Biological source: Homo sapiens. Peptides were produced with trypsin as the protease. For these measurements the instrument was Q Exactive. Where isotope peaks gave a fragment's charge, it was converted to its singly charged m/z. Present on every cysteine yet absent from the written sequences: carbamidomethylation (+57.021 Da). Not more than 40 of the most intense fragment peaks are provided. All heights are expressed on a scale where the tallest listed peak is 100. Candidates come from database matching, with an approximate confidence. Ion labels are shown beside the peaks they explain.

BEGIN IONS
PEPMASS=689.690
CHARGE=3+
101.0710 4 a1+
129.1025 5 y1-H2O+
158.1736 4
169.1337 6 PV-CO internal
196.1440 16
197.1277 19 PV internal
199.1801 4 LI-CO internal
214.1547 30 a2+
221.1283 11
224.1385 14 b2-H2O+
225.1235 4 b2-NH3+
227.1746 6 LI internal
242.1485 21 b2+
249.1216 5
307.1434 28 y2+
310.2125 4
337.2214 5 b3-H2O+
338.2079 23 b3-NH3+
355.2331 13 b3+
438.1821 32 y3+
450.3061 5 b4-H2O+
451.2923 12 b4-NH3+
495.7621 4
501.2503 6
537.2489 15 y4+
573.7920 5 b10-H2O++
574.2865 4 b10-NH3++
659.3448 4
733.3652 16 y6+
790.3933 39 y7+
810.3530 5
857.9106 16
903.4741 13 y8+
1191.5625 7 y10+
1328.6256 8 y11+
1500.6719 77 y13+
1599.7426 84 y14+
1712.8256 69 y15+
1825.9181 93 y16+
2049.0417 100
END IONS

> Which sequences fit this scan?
{"QLILVGDHCQLGPVVMCK": "99%"}